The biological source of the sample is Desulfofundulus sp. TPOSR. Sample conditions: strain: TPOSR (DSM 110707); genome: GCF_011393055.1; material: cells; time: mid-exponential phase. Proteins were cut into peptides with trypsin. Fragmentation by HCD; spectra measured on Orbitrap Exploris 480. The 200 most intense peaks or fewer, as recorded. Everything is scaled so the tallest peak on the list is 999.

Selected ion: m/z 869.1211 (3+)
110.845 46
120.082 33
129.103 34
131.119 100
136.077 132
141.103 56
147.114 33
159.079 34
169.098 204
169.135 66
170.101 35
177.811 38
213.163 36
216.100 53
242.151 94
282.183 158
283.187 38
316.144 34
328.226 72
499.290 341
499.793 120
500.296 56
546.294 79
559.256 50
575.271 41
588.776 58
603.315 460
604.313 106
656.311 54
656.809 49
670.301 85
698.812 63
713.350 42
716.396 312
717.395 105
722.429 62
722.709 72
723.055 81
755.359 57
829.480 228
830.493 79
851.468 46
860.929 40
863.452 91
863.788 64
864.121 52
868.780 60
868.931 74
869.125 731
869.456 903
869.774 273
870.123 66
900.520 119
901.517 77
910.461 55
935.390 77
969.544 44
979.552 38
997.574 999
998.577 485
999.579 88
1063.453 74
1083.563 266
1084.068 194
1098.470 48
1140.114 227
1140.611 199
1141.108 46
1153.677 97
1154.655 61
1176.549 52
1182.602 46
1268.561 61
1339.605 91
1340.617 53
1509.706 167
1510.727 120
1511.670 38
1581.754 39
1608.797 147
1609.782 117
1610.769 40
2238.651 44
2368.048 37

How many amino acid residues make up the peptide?
Its length is 25 residues.

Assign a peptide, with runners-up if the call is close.
LQGEYGYHDIYLGVPAIIGGGGVEK
Estimated probability: 99%

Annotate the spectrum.
ion	m/z
y1-18	129.103
Y immonium	136.077
PA-28 internal	141.103
y1	147.114
PA internal	169.098
PA internal M+1	170.101
b2	242.151
PAI internal	282.183
PAI internal M+1	283.187
y11^2	499.290
y11^2 M+1	499.793
y11^2 M+2	500.296
y6	546.294
b10^2	588.776
y7	603.315
y7 M+1	604.313
b11^2	670.301
y8	716.396
y8 M+1	717.395
b13^2	755.359
y9	829.480
precursor-17^3	863.452
precursor-17^3 M+1	863.788
precursor-17^3 M+2	864.121
precursor^3	869.125
precursor^3 M+1	869.456
y10	900.520
y10 M+1	901.517
y11-18	979.552
y11	997.574
y11 M+1	998.577
y11 M+2	999.579
b9	1063.453
y13	1153.677
b10	1176.549
y23^2	1182.602
b11	1339.605
b11 M+1	1340.617
b13	1509.706
b14	1608.797

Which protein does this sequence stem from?
Malate dehydrogenase (mdh, A0A1M6BJ77, Desulfofundulus thermosubterraneus), residues 255 to 279.